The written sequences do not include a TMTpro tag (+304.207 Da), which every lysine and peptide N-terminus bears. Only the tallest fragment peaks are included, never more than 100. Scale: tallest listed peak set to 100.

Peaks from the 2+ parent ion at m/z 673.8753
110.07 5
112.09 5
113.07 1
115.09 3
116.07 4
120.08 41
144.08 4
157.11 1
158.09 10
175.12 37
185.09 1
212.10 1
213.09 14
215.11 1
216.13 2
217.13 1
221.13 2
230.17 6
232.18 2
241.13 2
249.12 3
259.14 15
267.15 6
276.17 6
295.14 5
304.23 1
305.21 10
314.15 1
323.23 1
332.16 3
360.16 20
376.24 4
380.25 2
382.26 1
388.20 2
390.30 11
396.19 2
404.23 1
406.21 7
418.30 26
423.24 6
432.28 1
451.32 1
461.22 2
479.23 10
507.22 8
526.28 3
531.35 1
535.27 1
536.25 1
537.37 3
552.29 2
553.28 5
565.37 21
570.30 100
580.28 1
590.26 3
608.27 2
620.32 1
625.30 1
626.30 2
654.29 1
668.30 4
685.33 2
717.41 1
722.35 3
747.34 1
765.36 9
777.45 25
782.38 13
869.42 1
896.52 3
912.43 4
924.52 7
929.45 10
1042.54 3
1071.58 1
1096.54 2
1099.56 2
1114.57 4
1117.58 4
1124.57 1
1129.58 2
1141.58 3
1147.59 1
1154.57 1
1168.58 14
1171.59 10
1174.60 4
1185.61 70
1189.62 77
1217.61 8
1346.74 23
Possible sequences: {"LFPDFFTR": "99%"}
PTMs: only the fixed ones
Molecular formula: C60[13C]7H96N12[15N]2O15
Monoisotopic mass: 1345.7355 Da
Precursor mass error: +0.4 ppm
Intensity explained: 62%
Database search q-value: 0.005
Residues the ladder does not order: none
Ion assignments: 570.30 [y4]; 120.08 [imm F]; 175.12 [y1]; 418.30 [b1]; 777.45 [b4]; 1346.74 [prec]; 565.37 [b2]; 360.16 [int FPD]; 259.14 [y2-NH3]; 213.09 [int PD]; 782.38 [y6]; 390.30 [a1]; 158.09 [y1-NH3]; 929.45 [y7]; 305.21 [intact tag]; 765.36 [y6-NH3]; 507.22 [int FPDF]; 924.52 [b5]; 406.21 [y3-NH3]; 276.17 [y2]; 267.15 [int FF-CO]; 423.24 [y3]; 553.28 [y4-NH3]; 112.09 [imm R-NH3]; 295.14 [int FF]; 668.30 [y5-NH3]; 912.43 [y7-NH3]; 537.37 [a2]; 249.12 [int FT]; 896.52 [a5]; 608.27 [int PDFFT]; 685.33 [y5]; 552.29 [y4-H2O]; 396.19 [int FFT]; 221.13 [int FT-CO]; 157.11 [y1-H2O]; 1071.58 [b6]; 185.09 [int PD-CO]

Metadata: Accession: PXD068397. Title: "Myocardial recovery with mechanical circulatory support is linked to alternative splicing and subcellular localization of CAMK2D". The sample is from Homo sapiens. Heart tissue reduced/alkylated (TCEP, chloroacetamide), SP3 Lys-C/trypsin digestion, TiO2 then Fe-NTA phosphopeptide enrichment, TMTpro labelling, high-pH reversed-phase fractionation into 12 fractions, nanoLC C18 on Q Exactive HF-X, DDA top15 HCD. Enzyme: trypsin. MS/MS acquired on Q Exactive HF-X. These are deconvoluted peaks, so an ion of higher charge, the precursor included, can appear at its 1+ m/z.